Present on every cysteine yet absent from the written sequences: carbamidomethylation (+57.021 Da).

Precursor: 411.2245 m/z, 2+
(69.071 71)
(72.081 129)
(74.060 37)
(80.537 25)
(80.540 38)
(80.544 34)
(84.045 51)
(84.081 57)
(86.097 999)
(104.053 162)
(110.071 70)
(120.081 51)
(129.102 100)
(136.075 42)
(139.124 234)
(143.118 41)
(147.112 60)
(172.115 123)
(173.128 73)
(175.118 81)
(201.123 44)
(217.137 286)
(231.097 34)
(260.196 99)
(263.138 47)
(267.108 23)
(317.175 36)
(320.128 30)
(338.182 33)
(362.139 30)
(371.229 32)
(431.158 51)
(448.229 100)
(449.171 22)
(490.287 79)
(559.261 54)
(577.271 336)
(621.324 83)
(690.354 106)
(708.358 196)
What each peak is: y1 +K 147.11 | y2 +L 260.20 | y4 +TE 490.29 | y5 +M 621.32 | y6 +S 708.36 | b2 +IS 201.12 | y1-H2O 129.10 | y3-H2O 371.23 | y6-H2O 690.35 | a2 173.13 | internal TE 231.10 | internal SMT 320.13 | internal MTE 362.14 | internal SMTE 449.17 | imm T 74.06 | imm E-H2O 84.05 | imm K-NH3 84.08 | imm L/I 86.10 | imm M 104.05
Match: ISMTELK (very strong)
Elemental formula: C35H64N8O12S; Theoretical neutral mass: 820.4364 Da; Precursor error: -2.4 ppm; Share of listed intensity explained: 55%; Bond coverage: 5 of 6; Protein match: Tegumental antigen (SmTAL11, G4VA28); Species: Schistosoma mansoni; Measured neutral mass: 820.434 Da

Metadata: Organism(s): Schistosoma mansoni. Sample details: material: esophageal fragment of adult worm; time: adult, 45 days after mouse infection. Protease used: trypsin. The instrument used was Q Exactive HF.